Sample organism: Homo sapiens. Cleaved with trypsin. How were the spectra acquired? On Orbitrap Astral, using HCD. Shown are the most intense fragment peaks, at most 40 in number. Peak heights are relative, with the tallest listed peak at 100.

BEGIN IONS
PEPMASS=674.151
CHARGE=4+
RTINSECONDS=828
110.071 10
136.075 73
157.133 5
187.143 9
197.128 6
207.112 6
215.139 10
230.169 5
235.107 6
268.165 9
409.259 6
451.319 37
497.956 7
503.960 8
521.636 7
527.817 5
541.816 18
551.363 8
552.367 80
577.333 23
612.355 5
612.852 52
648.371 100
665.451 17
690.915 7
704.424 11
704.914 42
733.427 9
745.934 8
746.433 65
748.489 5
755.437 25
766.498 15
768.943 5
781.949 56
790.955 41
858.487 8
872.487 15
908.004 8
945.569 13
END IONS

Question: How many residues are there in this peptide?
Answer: 22 amino acid residues.

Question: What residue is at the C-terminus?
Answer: K, that is, lysine.

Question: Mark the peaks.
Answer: 451.319 = y1 +K(+304.21); 552.367 = y2 +T; 665.451 = y3 +L; 766.498 = y4 +T; 704.424 = b5; 945.569 = b8 +LGA; 541.816 = b9^2+ +H; 577.333 = b10^2+ +A; 612.852 = b11^2+ +A; 648.371 = b12^2+ +A; 704.914 = b13^2+ +I; 755.437 = b14^2+ +T; 790.955 = b15^2+ +A; 872.487 = b16^2+ +Y; 908.004 = b17^2+ +A; 748.489 = y4-18; 746.433 = b14-18^2+; 781.949 = b15-18^2+; 187.143 = int(IT-28); 197.128 = int(IT-18); 207.112 = int(AY-28); 215.139 = int(IT); 235.107 = int(AY); 110.071 = immonium H; 136.075 = immonium Y

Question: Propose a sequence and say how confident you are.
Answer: (+304.21)-ASAGLLGAHAAAITAYALTLTK(+304.21)
Assignment confidence: 0.99

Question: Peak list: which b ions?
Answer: b5, b8, b9, b10, b11, b12, b13, b14, b15, b16 and b17.

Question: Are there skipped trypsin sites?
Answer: It has none.

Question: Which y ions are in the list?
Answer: y1, y2, y3 and y4.

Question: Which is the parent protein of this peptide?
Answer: Complement C4-A (C4A, P0C0L4), residues 1183 to 1204; it is shared, with other genes numbering 1.